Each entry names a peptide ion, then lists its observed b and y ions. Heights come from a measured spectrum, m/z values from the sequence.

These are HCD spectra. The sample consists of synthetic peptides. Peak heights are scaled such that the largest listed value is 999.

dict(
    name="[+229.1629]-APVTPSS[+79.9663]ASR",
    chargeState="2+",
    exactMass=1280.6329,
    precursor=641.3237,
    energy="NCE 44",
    peak_mz=np.array([175.119, 262.151, 301.207, 333.188, 398.260, 497.328, 598.376]),
    relInt=np.array([639, 90, 999, 100, 100, 310, 400]),
    label=["y1", "y2", "b1", "y3", "b2", "b3", "b4"]
)

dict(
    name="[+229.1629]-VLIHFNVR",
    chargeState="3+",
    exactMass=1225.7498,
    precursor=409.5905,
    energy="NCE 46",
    peak_mz=np.array([175.119, 274.187, 329.239, 336.682, 388.230, 442.323, 535.299, 555.407, 672.358]),
    relInt=np.array([250, 60, 999, 10, 90, 589, 180, 100, 40]),
    label=["y1", "y2", "b1", "y5(2+)", "y3", "b2", "y4", "b3", "y5"]
)

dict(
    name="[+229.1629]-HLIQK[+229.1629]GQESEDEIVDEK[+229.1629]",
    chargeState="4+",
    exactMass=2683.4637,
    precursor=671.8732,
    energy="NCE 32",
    peak_mz=np.array([240.660, 297.202, 360.243, 361.232, 367.229, 376.276, 379.250, 421.936, 464.950, 480.313, 493.961, 505.318, 536.975, 539.860, 568.371, 575.318, 593.397, 620.345, 632.401, 696.922, 719.414, 721.456, 740.438, 804.959, 832.498, 862.473, 926.994, 983.536]),
    relInt=np.array([40, 30, 40, 50, 330, 539, 20, 70, 80, 370, 20, 599, 20, 250, 110, 70, 170, 999, 200, 230, 509, 90, 100, 100, 60, 839, 460, 40]),
    label=["b2(2+)", "b3(2+)", "b5(3+)", "b4(2+)", "b1", "y1", "b6(3+)", "b7(3+)", "b8(3+)", "b2", "b9(3+)", "y2", "b10(3+)", "b5(2+)", "b6(2+)", "b11(3+)", "b3", "y3", "b7(2+)", "b8(2+)", "y4", "b4", "b9(2+)", "b10(2+)", "y5", "b11(2+)", "b12(2+)", "b13(2+)"]
)

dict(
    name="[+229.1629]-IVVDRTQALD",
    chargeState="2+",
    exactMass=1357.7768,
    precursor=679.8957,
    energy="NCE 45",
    peak_mz=np.array([134.045, 247.129, 343.254, 406.763, 442.323, 457.287, 521.316, 541.391, 556.835, 613.377, 656.418, 703.373, 818.400, 917.469, 1016.537, 1041.625]),
    relInt=np.array([40, 130, 999, 160, 929, 50, 170, 589, 70, 70, 659, 460, 50, 80, 150, 130]),
    label=["y1", "y2", "b1", "b5(2+)", "b2", "b6(2+)", "b7(2+)", "b3", "b8(2+)", "b9(2+)", "b4", "y6", "y7", "y8", "y9", "b7"]
)

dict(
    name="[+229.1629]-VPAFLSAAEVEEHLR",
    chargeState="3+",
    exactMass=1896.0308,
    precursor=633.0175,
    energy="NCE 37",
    peak_mz=np.array([175.119, 213.135, 288.203, 329.239, 342.177, 391.711, 425.262, 456.233, 491.751, 497.328, 527.270, 554.305, 570.786, 644.397, 683.347, 757.481, 782.416, 844.513, 911.458, 915.550, 982.495, 986.587, 1053.532, 1115.630, 1140.564, 1253.648]),
    relInt=np.array([120, 10, 60, 330, 10, 30, 150, 20, 30, 559, 10, 170, 10, 999, 300, 160, 310, 90, 260, 40, 270, 30, 130, 30, 190, 20]),
    label=["y1", "y3(2+)", "y2", "b1", "y5(2+)", "y6(2+)", "y3", "y7(2+)", "y8(2+)", "b3", "y9(2+)", "y4", "y10(2+)", "b4", "y5", "b5", "y6", "b6", "y7", "b7", "y8", "b8", "y9", "b9", "y10", "y11"]
)

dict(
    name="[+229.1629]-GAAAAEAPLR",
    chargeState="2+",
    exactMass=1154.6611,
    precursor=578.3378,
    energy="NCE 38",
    peak_mz=np.array([175.119, 287.192, 288.203, 358.229, 385.256, 429.266, 456.293, 500.303, 571.340, 585.336, 656.373, 700.383, 727.410, 771.420, 798.447, 868.473, 869.484]),
    relInt=np.array([999, 160, 50, 220, 230, 250, 799, 400, 450, 40, 100, 989, 150, 809, 130, 50, 110]),
    label=["y1", "b1", "y2", "b2", "y3", "b3", "y4", "b4", "b5", "y5", "y6", "b6", "y7", "b7", "y8", "b8", "y9"]
)

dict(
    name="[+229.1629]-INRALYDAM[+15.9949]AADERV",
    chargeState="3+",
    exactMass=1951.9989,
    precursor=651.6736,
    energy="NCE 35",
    peak_mz=np.array([274.187, 307.203, 342.721, 343.254, 399.263, 403.230, 480.795, 518.257, 538.309, 573.827, 589.294, 647.345, 660.331, 682.863, 775.895, 878.404, 993.431, 1075.610, 1146.647]),
    relInt=np.array([109, 78, 31, 47, 47, 999, 47, 31, 874, 140, 62, 94, 109, 31, 219, 47, 16, 31, 47]),
    label=["y2", "b3(2+)", "b4(2+)", "b1", "b5(2+)", "y3", "b6(2+)", "y4", "b7(2+)", "b8(2+)", "y5", "b9(2+)", "y6", "b10(2+)", "b12(2+)", "y8", "y9", "b7", "b8"]
)

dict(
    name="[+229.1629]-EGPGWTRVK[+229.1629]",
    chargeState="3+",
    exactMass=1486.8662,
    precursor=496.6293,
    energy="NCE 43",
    peak_mz=np.array([316.226, 359.213, 366.750, 376.276, 416.234, 459.790, 475.344, 488.301, 507.272, 513.287, 536.827, 565.338, 570.308, 732.493, 756.388, 857.435, 1129.668]),
    relInt=np.array([40, 549, 60, 999, 679, 20, 749, 60, 250, 90, 190, 619, 939, 30, 180, 60, 30]),
    label=["y3(2+)", "b1", "y4(2+)", "y1", "b2", "y5(2+)", "y2", "y6(2+)", "b7(2+)", "b3", "y7(2+)", "y8(2+)", "b4", "y4", "b5", "b6", "y8"]
)